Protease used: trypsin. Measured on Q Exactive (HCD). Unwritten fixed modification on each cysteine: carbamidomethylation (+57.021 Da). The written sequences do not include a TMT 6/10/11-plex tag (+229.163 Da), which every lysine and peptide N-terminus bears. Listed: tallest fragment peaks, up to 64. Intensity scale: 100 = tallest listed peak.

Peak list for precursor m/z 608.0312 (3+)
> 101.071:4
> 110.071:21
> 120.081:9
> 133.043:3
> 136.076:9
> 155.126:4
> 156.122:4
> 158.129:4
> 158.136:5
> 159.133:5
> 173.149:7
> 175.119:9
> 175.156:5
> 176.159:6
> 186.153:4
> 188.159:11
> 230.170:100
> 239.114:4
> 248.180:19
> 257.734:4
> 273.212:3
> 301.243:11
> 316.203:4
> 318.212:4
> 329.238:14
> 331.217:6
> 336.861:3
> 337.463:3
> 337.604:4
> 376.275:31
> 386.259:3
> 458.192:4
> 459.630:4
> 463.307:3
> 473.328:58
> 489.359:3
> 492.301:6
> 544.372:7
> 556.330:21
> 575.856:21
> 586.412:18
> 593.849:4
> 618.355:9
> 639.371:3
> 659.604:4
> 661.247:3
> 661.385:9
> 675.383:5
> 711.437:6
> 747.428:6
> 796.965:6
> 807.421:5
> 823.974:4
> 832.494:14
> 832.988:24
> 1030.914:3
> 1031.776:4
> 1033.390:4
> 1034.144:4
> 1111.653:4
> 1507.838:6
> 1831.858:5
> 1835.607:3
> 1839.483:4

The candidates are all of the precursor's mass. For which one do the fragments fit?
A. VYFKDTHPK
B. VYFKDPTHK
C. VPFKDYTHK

A, peptide VYFKDTHPK.

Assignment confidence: 99%
Marked peaks:
- whole tag, 230.170
- y2, 473.328
- y1, 376.275
- imm. H, 110.071
- b5++, 556.330
- b1, 329.238
- a1, 301.243
- imm. Y, 136.076
- imm. F, 120.081
- y4, 711.437
- y8++, 747.428
- b2, 492.301
- b7++, 675.383
- b5, 1111.653
- b3, 639.371